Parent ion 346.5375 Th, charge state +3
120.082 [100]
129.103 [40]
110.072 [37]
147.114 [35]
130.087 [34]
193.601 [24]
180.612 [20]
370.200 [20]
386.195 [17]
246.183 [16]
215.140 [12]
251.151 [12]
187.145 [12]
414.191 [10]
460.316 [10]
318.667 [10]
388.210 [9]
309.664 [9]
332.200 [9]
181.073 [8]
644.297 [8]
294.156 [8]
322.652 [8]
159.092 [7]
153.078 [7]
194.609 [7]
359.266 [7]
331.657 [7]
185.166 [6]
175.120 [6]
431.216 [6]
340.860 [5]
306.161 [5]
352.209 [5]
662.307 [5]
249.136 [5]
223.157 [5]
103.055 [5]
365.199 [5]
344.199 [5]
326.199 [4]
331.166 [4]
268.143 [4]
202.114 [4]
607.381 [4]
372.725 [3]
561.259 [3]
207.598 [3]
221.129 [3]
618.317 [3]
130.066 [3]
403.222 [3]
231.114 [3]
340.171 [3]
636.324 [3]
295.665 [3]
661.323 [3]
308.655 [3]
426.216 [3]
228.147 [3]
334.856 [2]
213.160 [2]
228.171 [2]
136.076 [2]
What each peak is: 147.114: y1 +K, 246.183: y2 +V, 359.266: y3 +L, 460.316: y4 +T, 607.381: y5 +F, 372.725: y6^2+ +H, 181.073: b1 +[+43.0058]-H, 294.156: b2 +L, 431.216: b3 +H, 340.171: b5^2+ +FT, 129.103: y1-H2O, 130.087: y1-NH3, 228.171: y2-H2O, 661.323: b5-H2O, 331.166: b5-H2O^2+, 153.078: a1, 403.222: a3, 340.860: precursor-NH3^3+, 185.166: int LV-CO, 187.145: int TL-CO, 213.160: int LV, 215.140: int TL, 223.157: int LH-CO, 251.151: int LH, 110.072: immonium H, 120.082: immonium F
Possible sequences:
* [+43.0058]-HLHFTLVK, probability 0.99
Elemental formula: C49H76N14O11
Monoisotopic mass: 1036.5818 Da
Precursor mass error: +8.5 ppm
Share of listed intensity explained: 60%
Backbone bonds with an ion: 7 of 7
Precursor neutral mass: 1036.591 Da

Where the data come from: The biological source of the sample is Homo sapiens. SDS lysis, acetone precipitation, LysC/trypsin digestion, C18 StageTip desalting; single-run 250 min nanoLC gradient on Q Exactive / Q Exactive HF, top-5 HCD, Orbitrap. Recorded for this sample: material: cell line; strain: TYKNU. Proteins were digested with trypsin. The fragments were produced by HCD.